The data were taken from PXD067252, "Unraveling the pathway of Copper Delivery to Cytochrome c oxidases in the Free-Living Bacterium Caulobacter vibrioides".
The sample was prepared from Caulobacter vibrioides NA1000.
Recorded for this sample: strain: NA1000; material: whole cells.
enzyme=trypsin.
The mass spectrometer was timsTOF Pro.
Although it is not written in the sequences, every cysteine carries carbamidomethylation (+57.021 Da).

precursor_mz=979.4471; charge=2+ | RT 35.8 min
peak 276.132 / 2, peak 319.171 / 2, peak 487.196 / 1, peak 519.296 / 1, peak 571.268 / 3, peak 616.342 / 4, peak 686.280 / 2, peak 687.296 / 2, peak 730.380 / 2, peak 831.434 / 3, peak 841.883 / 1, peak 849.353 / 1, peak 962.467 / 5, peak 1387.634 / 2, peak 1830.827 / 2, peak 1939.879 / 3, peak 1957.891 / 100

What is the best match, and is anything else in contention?
1. GAFSAHDYFMTNPSLSGR (99%)

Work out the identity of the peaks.
b3 = 276.132, y3 = 319.171, int AHDY = 487.196, y5 = 519.296, b6 = 571.268, y6 = 616.342, b7 = 686.280, y7 = 730.380, y8 = 831.434, y15^2 = 841.883, b8 = 849.353, y9 = 962.467, y12 = 1387.634, precursor = 1957.891

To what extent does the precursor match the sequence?
Theory gives m/z 979.4467; the error is then +0.4 ppm.

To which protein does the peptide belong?
Polyphosphate kinase (ppk1, A0A0H3C7E3), residues 701 to 718.

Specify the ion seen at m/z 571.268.
m/z 571.268 = b6; the first 6 residues (GAFSAH), charge 1+.

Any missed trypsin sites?
Zero.